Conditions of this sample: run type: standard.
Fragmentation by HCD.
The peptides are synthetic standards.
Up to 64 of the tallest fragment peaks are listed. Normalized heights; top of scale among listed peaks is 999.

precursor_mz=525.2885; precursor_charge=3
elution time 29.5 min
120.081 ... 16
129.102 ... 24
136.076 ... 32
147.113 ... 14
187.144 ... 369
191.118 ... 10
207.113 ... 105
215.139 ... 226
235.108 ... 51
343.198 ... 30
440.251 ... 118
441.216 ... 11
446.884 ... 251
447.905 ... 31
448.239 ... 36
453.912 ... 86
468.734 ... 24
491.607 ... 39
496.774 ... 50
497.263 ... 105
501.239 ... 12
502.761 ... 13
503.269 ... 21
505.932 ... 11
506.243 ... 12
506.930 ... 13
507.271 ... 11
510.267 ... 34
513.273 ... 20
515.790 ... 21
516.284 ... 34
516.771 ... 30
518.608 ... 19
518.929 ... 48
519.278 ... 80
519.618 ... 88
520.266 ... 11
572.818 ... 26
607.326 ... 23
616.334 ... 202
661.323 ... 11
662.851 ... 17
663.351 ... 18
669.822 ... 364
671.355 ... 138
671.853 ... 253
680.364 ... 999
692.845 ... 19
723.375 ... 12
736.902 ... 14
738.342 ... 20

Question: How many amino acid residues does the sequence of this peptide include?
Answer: Residue count: 13.

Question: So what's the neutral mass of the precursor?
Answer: By the relation M = (m/z − 1.00728) × 3, M is 1572.844 Da.

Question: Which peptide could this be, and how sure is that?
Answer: TIQSNIC(cam)VKVFHK, high

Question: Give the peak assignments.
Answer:
- 120.081: immonium F
- 129.102: y1-18
- 147.113: y1
- 187.144: a2
- 215.139: b2
- 343.198: b3
- 453.912: y11^3+
- 491.607: y12^3+
- 519.618: parent-17^3+
- 572.818: y9^2+
- 607.326: y10-18^2+
- 616.334: y10^2+
- 671.355: y11-18^2+
- 671.853: y11-17^2+
- 680.364: y11^2+
- 736.902: y12^2+